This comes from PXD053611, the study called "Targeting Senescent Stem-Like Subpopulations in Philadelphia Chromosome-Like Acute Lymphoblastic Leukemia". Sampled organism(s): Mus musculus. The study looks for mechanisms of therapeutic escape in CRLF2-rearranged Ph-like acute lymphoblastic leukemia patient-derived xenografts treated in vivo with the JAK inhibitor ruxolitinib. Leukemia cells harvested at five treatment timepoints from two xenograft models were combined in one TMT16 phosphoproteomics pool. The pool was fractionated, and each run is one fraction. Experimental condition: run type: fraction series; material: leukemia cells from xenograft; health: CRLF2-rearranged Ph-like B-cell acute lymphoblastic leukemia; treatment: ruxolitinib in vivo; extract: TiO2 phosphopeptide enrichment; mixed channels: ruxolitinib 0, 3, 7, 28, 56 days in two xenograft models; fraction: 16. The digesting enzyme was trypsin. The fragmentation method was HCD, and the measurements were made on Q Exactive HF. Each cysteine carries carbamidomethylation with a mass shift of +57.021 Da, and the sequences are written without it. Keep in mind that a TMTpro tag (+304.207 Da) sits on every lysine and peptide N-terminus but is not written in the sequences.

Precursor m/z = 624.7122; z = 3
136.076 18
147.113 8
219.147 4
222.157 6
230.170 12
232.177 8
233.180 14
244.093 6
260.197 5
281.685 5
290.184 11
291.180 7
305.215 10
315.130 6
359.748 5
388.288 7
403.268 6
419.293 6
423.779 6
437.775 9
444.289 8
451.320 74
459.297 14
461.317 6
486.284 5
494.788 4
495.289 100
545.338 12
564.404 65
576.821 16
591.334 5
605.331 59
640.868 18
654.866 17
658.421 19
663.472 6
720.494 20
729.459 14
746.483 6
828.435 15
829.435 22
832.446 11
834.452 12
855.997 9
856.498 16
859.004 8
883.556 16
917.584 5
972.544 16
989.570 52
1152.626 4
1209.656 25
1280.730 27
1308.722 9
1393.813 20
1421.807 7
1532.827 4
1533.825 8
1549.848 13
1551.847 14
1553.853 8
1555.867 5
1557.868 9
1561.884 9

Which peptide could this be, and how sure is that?
- RTIAQDYGVLK [0.99]

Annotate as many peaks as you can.
y1 (451.320), y2 (564.404), y3 (663.472), y4 (720.494), y5 (883.556), b1 (461.317), b2²⁺ (281.685), b4 (746.483), b5²⁺ (437.775), b6 (989.570), b6²⁺ (495.289), b7 (1152.626), b7²⁺ (576.821), b8 (1209.656), b8²⁺ (605.331), b9 (1308.722), b9²⁺ (654.866), b10 (1421.807), y10-H2O (1393.813), b2-NH3 (545.338), b3-NH3 (658.421), b4-NH3 (729.459), b6-NH3 (972.544), b6-H2O²⁺ (486.284), a9 (1280.730), int. QD (244.093), int. AQD (315.130), immonium Y (136.076), cleaved tag (305.215)